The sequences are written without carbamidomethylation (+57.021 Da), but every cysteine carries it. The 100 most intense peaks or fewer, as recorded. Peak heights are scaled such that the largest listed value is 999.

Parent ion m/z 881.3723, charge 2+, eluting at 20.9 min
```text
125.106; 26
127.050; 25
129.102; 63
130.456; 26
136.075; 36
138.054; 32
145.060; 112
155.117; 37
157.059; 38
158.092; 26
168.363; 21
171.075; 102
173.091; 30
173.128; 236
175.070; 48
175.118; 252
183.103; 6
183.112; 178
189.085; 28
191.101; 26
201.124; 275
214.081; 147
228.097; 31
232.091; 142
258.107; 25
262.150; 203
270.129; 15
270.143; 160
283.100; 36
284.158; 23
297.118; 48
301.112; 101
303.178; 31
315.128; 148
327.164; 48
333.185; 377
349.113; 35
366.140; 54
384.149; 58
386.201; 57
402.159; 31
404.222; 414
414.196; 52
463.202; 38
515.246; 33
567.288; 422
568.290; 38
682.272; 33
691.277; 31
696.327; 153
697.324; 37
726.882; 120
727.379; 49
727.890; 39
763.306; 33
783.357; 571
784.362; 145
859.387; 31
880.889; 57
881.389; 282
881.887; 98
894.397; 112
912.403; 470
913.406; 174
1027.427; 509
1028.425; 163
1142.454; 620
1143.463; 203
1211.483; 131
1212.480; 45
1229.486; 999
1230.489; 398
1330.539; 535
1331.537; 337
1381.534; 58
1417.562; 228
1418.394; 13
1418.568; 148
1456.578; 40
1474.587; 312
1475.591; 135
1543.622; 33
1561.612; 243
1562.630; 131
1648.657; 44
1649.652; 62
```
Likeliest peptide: LSSGSTSDDESEYAASR
Conf.: confident
Competing matches: none close
Elemental formula: C69H108N20O34
Theoretical neutral mass: 1760.7337 Da
Precursor mass error: -2.1 ppm
Intensity explained: 84%
Source protein: Uncharacterized protein (UNC18, B7FYE7)
Taxon: Phaeodactylum tricornutum
Order taken from the database: none
Fragment matches:
- int. SG-H2O, 127.050
- imm Y, 136.075
- int. SG, 145.060
- int. SS-H2O, 157.059
- y1-NH3, 158.092
- int. ST-H2O, 171.075
- a2, 173.128
- int. SS, 175.070
- y1, 175.118
- b2-H2O, 183.112
- int. ST, 189.085
- b2, 201.124
- int. SSG-H2O, 214.081
- int. SSG, 232.091
- y2, 262.150
- b3-H2O, 270.143
- b4-H2O, 327.164
- y3, 333.185
- y4, 404.222
- b5-H2O, 414.196
- b6-H2O, 515.246
- y5, 567.288
- y5 isotope, 568.290
- y6, 696.327
- y6 isotope, 697.324
- y7, 783.357
- y7 isotope, 784.362
- y8-H2O, 894.397
- y8, 912.403
- y8 isotope, 913.406
- y9, 1027.427
- y9 isotope, 1028.425
- y10, 1142.454
- y10 isotope, 1143.463
- y11-H2O, 1211.483
- y11-H2O isotope, 1212.480
- y11, 1229.486
- y11 isotope, 1230.489
- y12, 1330.539
- y12 isotope, 1331.537
- y13, 1417.562
- y13 isotope, 1418.568
- y14-H2O, 1456.578
- y14, 1474.587
- y14 isotope, 1475.591
- y15-H2O, 1543.622
- y15, 1561.612
- y16, 1648.657
- y16 isotope, 1649.652

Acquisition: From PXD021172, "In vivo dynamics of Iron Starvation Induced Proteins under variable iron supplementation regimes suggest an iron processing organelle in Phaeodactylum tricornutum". The analysed material came from Phaeodactylum tricornutum. Recorded for this sample: material: cells. Digestion: trypsin. The instrument was Q Exactive Plus.